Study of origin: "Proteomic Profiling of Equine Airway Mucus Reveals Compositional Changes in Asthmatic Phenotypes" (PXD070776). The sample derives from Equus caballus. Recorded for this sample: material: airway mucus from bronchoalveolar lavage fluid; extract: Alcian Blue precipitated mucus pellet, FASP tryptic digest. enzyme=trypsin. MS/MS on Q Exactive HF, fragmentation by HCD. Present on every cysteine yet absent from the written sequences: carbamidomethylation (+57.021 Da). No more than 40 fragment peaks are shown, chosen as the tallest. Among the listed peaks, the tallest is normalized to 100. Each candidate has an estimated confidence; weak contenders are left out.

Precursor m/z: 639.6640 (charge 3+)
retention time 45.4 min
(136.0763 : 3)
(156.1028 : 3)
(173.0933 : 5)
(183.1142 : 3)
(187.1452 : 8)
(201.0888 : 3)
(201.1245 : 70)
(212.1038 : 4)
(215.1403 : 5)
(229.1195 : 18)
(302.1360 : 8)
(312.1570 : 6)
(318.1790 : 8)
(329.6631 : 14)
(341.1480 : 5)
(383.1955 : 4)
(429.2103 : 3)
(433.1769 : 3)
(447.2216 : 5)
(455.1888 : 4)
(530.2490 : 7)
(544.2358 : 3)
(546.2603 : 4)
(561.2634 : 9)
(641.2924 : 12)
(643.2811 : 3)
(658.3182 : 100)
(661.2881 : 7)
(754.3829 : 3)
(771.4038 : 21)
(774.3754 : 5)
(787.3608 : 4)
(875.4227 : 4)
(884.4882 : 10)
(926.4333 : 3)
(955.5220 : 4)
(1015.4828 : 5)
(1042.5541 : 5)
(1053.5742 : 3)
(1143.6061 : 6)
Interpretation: DITAEMLTSALLPNENGK (secure, 99%)
Modified residues: none
Molecular formula: C81H137N21O30S
Theoretical neutral mass: 1915.9561 Da
Precursor error: +7.3 ppm
Backbone bonds with an ion: 12 of 17
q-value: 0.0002
Protein's organism: Equus caballus
Precursor neutral mass: 1915.970 Da
Order not fixed by the main ion series: D1-I2, T3-E5, N16-K18
Peak identities:
- 318.18: y3
- 447.22: y4
- 561.26: y5
- 658.32: y6
- 329.66: y6²⁺
- 771.40: y7
- 884.49: y8
- 955.52: y9
- 1042.55: y10
- 1143.61: y11
- 229.12: b2
- 530.25: b5
- 661.29: b6
- 774.38: b7
- 875.42: b8
- 429.21: y4-H2O
- 544.24: y5-NH3
- 641.29: y6-NH3
- 754.38: y7-NH3
- 312.16: b3-H2O
- 383.20: b4-H2O
- 643.28: b6-H2O
- 1015.48: b10-H2O
- 201.12: a2
- 173.09: int(TA)
- 187.15: int(IT-CO)
- 201.09: int(AE)
- 212.10: int(PN)
- 215.14: int(IT)
- 302.14: int(TAE)
- 341.15: int(PNE)
- 433.18: int(TAEM)
- 455.19: int(PNEN)